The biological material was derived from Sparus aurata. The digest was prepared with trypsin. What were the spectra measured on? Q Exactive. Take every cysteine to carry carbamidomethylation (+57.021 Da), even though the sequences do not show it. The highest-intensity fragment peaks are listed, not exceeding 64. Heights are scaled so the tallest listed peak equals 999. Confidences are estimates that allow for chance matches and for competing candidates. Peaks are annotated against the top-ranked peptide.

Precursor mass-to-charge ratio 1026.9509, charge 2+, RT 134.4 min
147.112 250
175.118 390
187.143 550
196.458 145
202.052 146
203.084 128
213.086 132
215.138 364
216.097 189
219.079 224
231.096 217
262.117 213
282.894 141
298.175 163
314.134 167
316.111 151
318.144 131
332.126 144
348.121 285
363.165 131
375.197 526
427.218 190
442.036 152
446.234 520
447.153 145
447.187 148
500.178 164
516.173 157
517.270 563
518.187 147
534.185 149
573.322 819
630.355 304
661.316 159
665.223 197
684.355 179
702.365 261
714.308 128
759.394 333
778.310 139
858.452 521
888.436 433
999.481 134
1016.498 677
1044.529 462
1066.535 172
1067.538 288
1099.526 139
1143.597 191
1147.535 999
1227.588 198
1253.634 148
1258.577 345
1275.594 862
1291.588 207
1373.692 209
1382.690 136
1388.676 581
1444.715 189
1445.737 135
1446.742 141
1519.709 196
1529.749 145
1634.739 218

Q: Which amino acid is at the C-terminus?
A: Arginine, symbol R.

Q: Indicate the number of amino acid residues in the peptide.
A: Residue count: 18.

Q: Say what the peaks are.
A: y1 175.118 | y3 375.197 | y4 446.234 | y5 517.270 | y6 630.355 | y7 759.394 | y8 888.436 | y9 1016.498 | y10 1147.535 | y11 1275.594 | y12 1388.676 | y13 1519.709 | y14 1634.739 | b2 219.079 | b3 348.121 | b5 534.185 | b6 665.223 | b7 778.310 | y11-NH3 1258.577 | b5-H2O 516.173 | b7-CH4SO 714.308 | internal EAD 316.111 | internal EADM 447.153 | internal MQEE 518.187

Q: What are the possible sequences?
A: AM(+15.99)EADMLQMQEELAAAER (very strong, 99%)
Further peaks fit a co-eluting peptide: TITEYATEVWGVEPTDLK, charge 2, m/z 1026.52; its peaks: y1 147.112 | b2 215.138 | y5 573.322 | y6 702.365 | y8 858.452 | y9 1044.529 | y10 1143.597 | y12 1373.692 | y13 1444.715